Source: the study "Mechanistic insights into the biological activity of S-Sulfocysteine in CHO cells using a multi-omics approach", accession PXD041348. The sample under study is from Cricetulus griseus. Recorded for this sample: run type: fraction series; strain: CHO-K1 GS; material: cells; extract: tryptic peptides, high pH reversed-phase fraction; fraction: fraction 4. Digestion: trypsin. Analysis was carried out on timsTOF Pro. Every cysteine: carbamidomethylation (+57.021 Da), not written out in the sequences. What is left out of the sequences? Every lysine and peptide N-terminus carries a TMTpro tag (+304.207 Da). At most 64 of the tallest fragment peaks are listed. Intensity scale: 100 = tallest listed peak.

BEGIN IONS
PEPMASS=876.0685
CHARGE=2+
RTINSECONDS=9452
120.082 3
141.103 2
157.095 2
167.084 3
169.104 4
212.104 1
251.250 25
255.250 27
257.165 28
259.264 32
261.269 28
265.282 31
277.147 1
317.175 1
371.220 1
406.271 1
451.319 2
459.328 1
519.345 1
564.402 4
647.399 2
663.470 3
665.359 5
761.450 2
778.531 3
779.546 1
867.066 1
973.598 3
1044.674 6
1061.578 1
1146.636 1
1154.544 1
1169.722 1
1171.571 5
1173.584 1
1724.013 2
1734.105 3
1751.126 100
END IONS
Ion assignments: 451.319 = y1, 519.345 = b2, 564.402 = y2, 647.399 = b3, 761.450 = b4, 778.531 = y4, 867.066 = precursor-18^2, 973.598 = b6, 1169.722 = b8-18, 1751.126 = precursor
Candidate sequences:
#1 TLQNIVTLLK (very likely)
Theoretical neutral mass: 1750.1214 Da
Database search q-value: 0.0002
Measured neutral mass: 1750.122 Da